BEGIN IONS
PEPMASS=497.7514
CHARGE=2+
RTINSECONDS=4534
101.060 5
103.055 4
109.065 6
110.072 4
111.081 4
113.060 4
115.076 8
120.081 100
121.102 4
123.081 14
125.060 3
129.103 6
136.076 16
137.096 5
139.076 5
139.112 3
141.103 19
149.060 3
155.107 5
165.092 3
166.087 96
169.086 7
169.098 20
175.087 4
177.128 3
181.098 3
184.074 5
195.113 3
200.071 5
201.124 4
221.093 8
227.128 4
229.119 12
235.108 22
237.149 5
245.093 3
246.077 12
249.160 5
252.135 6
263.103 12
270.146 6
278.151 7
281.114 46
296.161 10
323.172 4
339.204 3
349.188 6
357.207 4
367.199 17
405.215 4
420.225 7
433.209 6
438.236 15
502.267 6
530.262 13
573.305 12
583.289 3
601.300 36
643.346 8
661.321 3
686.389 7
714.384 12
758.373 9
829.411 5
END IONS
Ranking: {"APPTAYIDF": 0.99}
Elemental formula: C48H67N9O14; Precursor error: +7.5 ppm; Cleavages seen: 6 of 8; Taxon: Mus musculus; Observed mass: 993.488 Da; Order taken from the database: A1-P2, P3-T4
Assigned peaks: 120.081 = immonium F, 136.076 = immonium Y, 141.103 = a2, 166.087 = y1, 169.098 = b2, 195.113 = internal PP, 201.124 = internal ID-CO, 229.119 = internal ID, 235.108 = internal AY, 252.135 = internal PTA-H2O, 263.103 = y2-H2O, 270.146 = internal PTA, 278.151 = internal PPT-H2O, 281.114 = y2, 296.161 = internal PPT, 339.204 = a4, 349.188 = b4-H2O, 367.199 = b4, 420.225 = b5-H2O, 433.209 = internal PTAY, 438.236 = b5, 530.262 = internal PPTAY, 573.305 = a6, 583.289 = b6-H2O, 601.300 = b6, 643.346 = internal PPTAYI, 661.321 = internal PTAYID, 686.389 = a7, 714.384 = b7, 829.411 = b8

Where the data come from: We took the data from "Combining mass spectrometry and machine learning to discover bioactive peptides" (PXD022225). The material is from Mus musculus. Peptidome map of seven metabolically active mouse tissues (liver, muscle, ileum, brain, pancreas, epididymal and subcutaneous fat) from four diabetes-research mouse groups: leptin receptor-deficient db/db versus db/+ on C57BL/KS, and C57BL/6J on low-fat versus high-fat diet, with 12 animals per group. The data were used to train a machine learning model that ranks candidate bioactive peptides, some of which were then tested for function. No protease was used to prepare these peptides. Precursors were fragmented using HCD.